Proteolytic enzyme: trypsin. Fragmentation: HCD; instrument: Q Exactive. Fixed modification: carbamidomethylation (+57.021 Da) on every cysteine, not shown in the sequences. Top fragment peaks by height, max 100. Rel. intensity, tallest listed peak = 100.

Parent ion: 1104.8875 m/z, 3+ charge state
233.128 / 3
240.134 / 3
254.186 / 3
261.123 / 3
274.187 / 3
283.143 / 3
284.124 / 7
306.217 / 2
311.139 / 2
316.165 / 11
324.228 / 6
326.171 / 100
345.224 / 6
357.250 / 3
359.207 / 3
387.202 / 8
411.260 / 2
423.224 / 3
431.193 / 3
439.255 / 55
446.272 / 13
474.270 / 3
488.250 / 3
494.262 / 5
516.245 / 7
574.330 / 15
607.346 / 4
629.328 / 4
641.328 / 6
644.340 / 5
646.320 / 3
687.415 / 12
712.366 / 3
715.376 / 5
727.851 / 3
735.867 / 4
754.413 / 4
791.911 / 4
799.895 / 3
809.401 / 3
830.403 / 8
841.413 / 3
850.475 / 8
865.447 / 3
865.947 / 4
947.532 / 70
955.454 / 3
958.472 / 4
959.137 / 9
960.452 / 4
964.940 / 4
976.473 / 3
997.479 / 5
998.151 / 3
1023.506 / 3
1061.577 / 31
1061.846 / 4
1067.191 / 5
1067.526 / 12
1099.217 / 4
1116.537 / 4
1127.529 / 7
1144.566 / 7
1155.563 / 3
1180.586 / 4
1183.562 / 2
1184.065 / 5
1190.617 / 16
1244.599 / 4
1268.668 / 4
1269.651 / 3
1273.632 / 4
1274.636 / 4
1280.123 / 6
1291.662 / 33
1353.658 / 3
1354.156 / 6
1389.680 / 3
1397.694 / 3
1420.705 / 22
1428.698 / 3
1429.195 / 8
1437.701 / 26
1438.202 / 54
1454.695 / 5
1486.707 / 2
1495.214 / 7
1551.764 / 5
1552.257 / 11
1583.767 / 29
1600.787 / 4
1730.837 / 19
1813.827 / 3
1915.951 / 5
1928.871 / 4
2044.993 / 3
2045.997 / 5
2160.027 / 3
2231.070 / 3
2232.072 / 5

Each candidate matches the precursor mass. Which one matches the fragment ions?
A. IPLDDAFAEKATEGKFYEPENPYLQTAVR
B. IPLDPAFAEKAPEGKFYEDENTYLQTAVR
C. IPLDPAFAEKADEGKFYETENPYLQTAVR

Pick C, IPLDPAFAEKADEGKFYETENPYLQTAVR. Match counts for b and y ions: 17 for A, 18 for B and 33 for C.

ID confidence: almost certain
Labelled peaks:
233.128 internal-PY-CO
261.123 internal-PY
274.187 y2
283.143 internal-FY-CO
284.124 internal-DPA
306.217 b3-H2O
311.139 internal-FY
316.165 internal-PAF
324.228 b3
326.171 internal-PLD
345.224 y3
387.202 internal-PAFA
411.260 a4
423.224 internal-PLDP
431.193 internal-DPAF
439.255 b4
446.272 y4
474.270 y8²⁺
488.250 internal-NPYL
494.262 internal-PLDPA
516.245 internal-PAFAE
574.330 y5
607.346 b6
641.328 internal-PLDPAF
644.340 internal-PAFAEK
687.415 y6
754.413 b7
791.911 b15²⁺
850.475 y7
865.447 b16²⁺
865.947 b16²⁺ isotope
947.532 y8
958.472 y16²⁺
1061.577 y9
1067.191 y28³⁺
1067.526 y28³⁺ isotope
1099.217 prec-NH3³⁺
1183.562 b21²⁺
1184.065 b21²⁺ isotope
1190.617 y10
1244.599 y21²⁺
1274.636 y11-NH3
1280.123 y22²⁺
1291.662 y11
1353.658 y23²⁺
1354.156 y23²⁺ isotope
1397.694 b13
1420.705 y12
1428.698 y25-H2O²⁺
1429.195 y25-NH3²⁺
1437.701 y25²⁺
1438.202 y25²⁺ isotope
1486.707 y26-NH3²⁺
1495.214 y26²⁺
1551.764 y27²⁺
1552.257 y27²⁺ isotope
1583.767 y13
1730.837 y14
1915.951 y16
2044.993 y17
2045.997 y17 isotope
2160.027 y18
2231.070 y19
2232.072 y19 isotope